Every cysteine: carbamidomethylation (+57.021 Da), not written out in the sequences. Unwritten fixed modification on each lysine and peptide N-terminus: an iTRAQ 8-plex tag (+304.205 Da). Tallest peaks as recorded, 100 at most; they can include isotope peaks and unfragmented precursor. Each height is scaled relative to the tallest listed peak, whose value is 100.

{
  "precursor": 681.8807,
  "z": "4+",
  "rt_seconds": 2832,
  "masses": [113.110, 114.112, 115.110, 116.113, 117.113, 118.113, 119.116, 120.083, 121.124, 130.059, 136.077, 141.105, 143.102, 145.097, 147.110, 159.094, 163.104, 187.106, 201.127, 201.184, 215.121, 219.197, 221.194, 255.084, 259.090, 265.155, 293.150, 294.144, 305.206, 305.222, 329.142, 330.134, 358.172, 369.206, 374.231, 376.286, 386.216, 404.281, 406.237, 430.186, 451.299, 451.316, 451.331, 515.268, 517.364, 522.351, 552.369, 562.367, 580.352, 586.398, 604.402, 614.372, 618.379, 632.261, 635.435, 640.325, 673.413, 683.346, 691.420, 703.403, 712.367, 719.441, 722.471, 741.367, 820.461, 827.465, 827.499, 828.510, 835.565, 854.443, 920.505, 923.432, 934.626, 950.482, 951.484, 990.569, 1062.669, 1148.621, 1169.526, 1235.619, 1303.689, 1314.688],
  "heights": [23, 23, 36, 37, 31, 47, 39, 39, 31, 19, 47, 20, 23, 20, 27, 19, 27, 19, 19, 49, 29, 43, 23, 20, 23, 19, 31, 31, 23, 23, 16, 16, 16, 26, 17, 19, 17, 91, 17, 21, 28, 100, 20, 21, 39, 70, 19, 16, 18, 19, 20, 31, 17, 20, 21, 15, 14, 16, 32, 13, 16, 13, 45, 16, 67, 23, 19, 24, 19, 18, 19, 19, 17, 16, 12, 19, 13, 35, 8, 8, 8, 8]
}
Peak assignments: 451.316 -> y1; 522.351 -> y2; 635.435 -> y3; 722.471 -> y4; 835.565 -> y5; 934.626 -> y6; 1062.669 -> y7; 404.281 -> b1; 517.364 -> b2; 604.402 -> b3; 691.420 -> b4; 820.461 -> b5; 1148.621 -> b8; 586.398 -> b3-H2O; 673.413 -> b4-H2O; 376.286 -> a1; 358.172 -> int TQQ; 113.110 -> tag reporter; 114.112 -> tag reporter; 115.110 -> tag reporter; 116.113 -> tag reporter; 117.113 -> tag reporter; 118.113 -> tag reporter; 119.116 -> tag reporter
Best hit: VLSSEVNDVDATQQVLSLAK
Posterior probability: 99%
Also possible: none
Chemical formula: C104[13C]14H202N30[15N]2O40
Calculated monoisotopic mass: 2723.5166 Da
Error: -8.4 ppm
Share of listed intensity explained: 41%
Cleavages seen: 13 of 19
Measured neutral mass: 2723.494 Da
Order taken from the database: V6-D8, V9-Q13

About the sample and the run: In terms of species, the sample is from Arachis hypogaea. Sample details: run type: fraction series; material: shell; extract: high-pH reversed-phase peptide fraction; itraq channels: mixed treatment conditions. Proteins were digested with trypsin. The data come from TripleTOF 5600.